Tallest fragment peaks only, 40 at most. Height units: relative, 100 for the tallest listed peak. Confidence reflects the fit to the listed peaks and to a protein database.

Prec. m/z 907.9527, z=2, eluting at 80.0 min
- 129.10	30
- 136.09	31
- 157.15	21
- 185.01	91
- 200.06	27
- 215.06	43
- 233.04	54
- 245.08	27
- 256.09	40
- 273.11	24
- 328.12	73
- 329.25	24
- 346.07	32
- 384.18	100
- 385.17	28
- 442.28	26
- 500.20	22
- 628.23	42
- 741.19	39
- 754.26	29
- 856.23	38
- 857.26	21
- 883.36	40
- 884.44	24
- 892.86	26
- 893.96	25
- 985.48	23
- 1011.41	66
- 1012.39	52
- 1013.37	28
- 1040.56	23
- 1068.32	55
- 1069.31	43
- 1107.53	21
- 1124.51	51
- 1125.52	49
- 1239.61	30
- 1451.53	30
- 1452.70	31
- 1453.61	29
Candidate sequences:
* IAAQPDSAEQIDETILT	99%
Mods: none | Molecular formula: C77H127N19O31 | Theoretical neutral mass: 1813.8945 Da | Mass error: -2.0 ppm | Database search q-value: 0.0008 | Measured neutral mass: 1813.891 Da
Annotated peaks:
- 129.10	30 ?
- 136.09	31 ?
- 157.15	21 a2
- 185.01	91 b2
- 200.06	27 ?
- 215.06	43 ?
- 233.04	54 y2
- 245.08	27 ?
- 256.09	40 b3
- 273.11	24 ?
- 328.12	73 y3-H2O
- 329.25	24 ?
- 346.07	32 y3
- 384.18	100 b4
- 385.17	28 b4 isotope
- 442.28	26 ?
- 500.20	22 ?
- 628.23	42 ?
- 741.19	39 ?
- 754.26	29 b8
- 856.23	38 ?
- 857.26	21 ?
- 883.36	40 b9
- 884.44	24 b9 isotope
- 892.86	26 ?
- 893.96	25 ?
- 985.48	23 ?
- 1011.41	66 b10
- 1012.39	52 b10 isotope
- 1013.37	28 ?
- 1040.56	23 ?
- 1068.32	55 ?
- 1069.31	43 ?
- 1107.53	21 b11-NH3
- 1124.51	51 b11
- 1125.52	49 ?
- 1239.61	30 b12
- 1451.53	30 b14-H2O
- 1452.70	31 ?
- 1453.61	29 ?

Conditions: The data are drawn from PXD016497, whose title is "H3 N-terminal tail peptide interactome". The analysed material came from Xenopus laevis. Experimental condition: material: egg extract; extract: biotinylated H3.3 N-terminal tail peptide pull-down, streptavidin beads. Enzyme used for proteolysis: trypsin. Spectra from Orbitrap Fusion, fragmentation method HCD. Low-resolution MS/MS; allow 0.5 m/z on fragment masses.